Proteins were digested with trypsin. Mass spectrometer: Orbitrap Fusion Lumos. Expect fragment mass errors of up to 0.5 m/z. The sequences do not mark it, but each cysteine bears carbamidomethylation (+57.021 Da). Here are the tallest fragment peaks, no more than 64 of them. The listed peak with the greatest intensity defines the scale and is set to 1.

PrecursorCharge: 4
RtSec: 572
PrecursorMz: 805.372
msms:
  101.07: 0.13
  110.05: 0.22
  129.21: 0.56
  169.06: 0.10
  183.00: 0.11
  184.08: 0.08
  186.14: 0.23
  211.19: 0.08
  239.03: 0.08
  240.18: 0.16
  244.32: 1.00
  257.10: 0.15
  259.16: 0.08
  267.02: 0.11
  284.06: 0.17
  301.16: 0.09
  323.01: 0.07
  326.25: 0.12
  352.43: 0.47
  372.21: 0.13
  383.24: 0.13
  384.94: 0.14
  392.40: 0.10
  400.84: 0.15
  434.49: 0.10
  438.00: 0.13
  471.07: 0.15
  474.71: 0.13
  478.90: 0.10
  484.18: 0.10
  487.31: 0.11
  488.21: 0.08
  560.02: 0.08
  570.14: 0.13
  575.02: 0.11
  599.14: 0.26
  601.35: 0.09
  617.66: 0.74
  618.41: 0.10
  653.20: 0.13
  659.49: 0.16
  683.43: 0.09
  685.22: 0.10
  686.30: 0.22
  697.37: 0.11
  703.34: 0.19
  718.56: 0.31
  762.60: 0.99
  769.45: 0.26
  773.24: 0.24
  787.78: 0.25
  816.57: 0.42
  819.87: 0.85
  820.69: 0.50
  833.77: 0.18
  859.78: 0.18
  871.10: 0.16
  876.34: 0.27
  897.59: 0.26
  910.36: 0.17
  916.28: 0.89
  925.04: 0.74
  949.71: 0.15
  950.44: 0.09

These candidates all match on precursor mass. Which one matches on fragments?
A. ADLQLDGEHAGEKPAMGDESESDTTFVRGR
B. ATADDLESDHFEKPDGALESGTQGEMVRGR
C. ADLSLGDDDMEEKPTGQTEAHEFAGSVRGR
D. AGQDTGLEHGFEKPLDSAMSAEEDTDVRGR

AGQDTGLEHGFEKPLDSAMSAEEDTDVRGR (D). Matched b and y fragment ions: 4 for A, 5 for B, 8 for C and 25 for D.

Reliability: 99%
Labelled peaks:
101.07 → a2
110.05 → H immonium
129.21 → b2
239.03 → b3-H2O
240.18 → b3-NH3
244.32 → y4++
257.10 → b3
352.43 → y6++
372.21 → b4
487.31 → y4
560.02 → b16-H2O+++
683.43 → y12++
703.34 → y6
762.60 → y14++
816.57 → y22+++
819.87 → y15++
876.34 → y16++
916.28 → y25+++
925.04 → y17++